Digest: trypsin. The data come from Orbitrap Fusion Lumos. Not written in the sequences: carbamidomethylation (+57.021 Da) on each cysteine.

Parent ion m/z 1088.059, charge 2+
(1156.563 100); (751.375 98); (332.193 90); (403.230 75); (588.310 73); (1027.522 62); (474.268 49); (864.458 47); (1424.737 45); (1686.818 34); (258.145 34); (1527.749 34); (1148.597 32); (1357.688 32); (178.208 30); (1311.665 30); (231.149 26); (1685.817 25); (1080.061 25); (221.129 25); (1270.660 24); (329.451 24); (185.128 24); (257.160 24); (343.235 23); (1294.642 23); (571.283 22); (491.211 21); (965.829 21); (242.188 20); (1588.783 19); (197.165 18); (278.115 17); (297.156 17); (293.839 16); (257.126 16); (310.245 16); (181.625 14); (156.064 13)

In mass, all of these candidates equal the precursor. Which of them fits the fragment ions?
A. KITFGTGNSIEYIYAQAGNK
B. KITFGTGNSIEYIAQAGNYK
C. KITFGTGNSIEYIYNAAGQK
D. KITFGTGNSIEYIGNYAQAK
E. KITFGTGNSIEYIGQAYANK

Answer: C

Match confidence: 99%
Peak labels: 242.188 -> b2, 257.126 -> internal-NAA, 257.160 -> y2-H2O, 258.145 -> y2-NH3, 278.115 -> internal-YN, 332.193 -> y3, 343.235 -> b3, 403.230 -> y4, 474.268 -> y5, 571.283 -> y6-NH3, 588.310 -> y6, 751.375 -> y7, 864.458 -> y8, 1027.522 -> y9, 1148.597 -> b11, 1156.563 -> y10, 1294.642 -> b12-NH3, 1311.665 -> b12, 1424.737 -> b13, 1527.749 -> y14, 1685.817 -> y16, 1686.818 -> y16 isotope